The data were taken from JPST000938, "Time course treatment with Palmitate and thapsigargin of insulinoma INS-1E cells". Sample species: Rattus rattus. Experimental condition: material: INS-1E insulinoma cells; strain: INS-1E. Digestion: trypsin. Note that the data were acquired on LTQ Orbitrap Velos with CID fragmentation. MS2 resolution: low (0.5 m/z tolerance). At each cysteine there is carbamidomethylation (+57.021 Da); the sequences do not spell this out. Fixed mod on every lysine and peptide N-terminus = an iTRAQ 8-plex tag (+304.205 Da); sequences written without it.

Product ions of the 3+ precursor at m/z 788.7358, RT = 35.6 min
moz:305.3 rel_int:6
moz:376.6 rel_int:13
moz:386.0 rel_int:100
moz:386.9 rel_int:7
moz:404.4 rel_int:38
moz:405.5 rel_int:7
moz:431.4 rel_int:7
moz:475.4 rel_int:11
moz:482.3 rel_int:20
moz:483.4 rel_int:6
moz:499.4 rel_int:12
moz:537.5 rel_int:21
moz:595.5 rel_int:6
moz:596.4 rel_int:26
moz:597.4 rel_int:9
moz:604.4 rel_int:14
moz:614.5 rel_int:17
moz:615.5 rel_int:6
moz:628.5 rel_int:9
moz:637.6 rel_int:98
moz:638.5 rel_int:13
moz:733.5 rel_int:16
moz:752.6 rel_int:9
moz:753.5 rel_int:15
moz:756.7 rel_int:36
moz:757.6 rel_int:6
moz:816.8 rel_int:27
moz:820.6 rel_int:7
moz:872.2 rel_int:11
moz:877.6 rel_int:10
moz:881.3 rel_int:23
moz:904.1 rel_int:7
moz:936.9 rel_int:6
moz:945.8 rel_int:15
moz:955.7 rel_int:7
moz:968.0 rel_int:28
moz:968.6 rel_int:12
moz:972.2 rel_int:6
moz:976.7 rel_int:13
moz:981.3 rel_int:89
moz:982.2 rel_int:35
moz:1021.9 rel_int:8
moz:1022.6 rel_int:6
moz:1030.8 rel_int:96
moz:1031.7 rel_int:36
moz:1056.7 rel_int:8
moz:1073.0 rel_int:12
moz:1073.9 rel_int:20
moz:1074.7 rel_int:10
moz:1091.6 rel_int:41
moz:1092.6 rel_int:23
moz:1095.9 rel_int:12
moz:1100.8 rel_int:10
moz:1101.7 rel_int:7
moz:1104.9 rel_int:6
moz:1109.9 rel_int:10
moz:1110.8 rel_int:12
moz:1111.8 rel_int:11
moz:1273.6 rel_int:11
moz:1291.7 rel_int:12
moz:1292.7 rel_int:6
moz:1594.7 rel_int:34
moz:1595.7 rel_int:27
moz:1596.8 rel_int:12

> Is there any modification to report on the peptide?
No, none to report.

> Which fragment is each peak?
499.4: y4
386.0: y7++ +GTL
537.5: y10++ +TSD
637.6: y12++ +AE
816.8: y16++
881.3: y17++ +E
945.8: y18++ +E
981.3: y19++ +A
404.4: b1 +V
475.4: b2 +A
604.4: b3 +E
733.5: b4 +E
820.6: b5 +S
877.6: b6 +G
976.7: b7 +V
1091.6: b8 +D
1291.7: b10 +AE
1594.7: b13 +TSD
1095.9: b19++
482.3: y4-NH3
595.5: y5-NH3
752.6: y7-H2O
753.5: y7-NH3
955.7: y9-NH3
1056.7: y10-NH3
628.5: y12-H2O++
872.2: y17-H2O++
972.2: y19-H2O++
1273.6: y12 or b10-H2O
405.5: b1 iso1
483.4: y4-NH3 iso1
1092.6: b8 iso1
1292.7: b10 iso1
1595.7: b13 iso1

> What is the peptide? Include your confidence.
VAEESGVDAETSDGTLPARR (prob. 0.99)

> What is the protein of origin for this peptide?
P-type phospholipid transporter (Abca1, A0A8I5ZLK5, Rattus norvegicus), residues 1253 to 1272.